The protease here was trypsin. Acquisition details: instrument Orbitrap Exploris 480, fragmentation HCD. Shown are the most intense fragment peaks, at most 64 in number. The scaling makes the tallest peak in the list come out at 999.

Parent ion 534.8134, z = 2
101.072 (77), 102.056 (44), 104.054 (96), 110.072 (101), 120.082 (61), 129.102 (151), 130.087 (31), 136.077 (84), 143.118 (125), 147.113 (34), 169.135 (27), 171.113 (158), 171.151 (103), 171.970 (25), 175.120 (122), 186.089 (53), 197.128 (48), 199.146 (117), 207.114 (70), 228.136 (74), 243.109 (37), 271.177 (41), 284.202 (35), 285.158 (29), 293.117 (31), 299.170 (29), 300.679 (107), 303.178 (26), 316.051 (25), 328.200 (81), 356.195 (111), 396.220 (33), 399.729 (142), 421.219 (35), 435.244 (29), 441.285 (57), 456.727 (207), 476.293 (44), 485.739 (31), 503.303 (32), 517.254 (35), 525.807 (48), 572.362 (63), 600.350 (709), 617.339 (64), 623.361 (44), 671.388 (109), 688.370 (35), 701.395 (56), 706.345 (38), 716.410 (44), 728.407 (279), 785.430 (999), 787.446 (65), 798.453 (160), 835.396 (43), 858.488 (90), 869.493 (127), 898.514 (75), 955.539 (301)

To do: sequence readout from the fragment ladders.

The precursor ion (m/z 534.8134, charge 2+) has a neutral mass of 1067.612 Da.

y series, read from the C-terminus, starting from water plus a proton (19.018):
y1 175.120: +156.102 = R
y2 303.178: +128.058 = Q
y4 503.303: +200.125 = a gap consistent with L/I + S, or T + V
y5 600.350: +97.047 = P
y6 671.388: +71.038 = A
y7 728.407: +57.019 = G
y8 785.430: +57.023 = G
y9 898.514: +113.084 = L/I
y10 955.539: +57.025 = G
MH+ exceeds the last y ion by 113.08, corresponding to L/I

b ladder (N-terminus first), start = proton (1.007):
b2 171.113: +170.106 = a gap consistent with A + V, or G + L/I
b3 284.202: +113.089 = L/I

Reading, N- to C-terminus: LGLGGAP[200.125 Da]QR (unresolved stretches are given as masses). I and L are not distinguished.

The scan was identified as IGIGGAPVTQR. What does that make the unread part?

- VT: calculated 200.116, observed 200.125
Whole peptide: calculated 1067.609 Da, measured 1067.612.

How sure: 0.99
Matched peaks: 101.072: immonium Q, 143.118: a2, 169.135: int PV-CO, 171.113: b2, 175.120: y1, 186.089: int GGA, 197.128: int PV, 228.136: int GIG, 284.202: b3, 285.158: int GIGG, 299.170: int IGGA, 300.679: y5^2, 303.178: y2, 356.195: y7-NH3^2, 503.303: y4, 525.807: precursor-H2O^2, 600.350: y5, 671.388: y6, 728.407: y7, 785.430: y8, 898.514: y9, 955.539: y10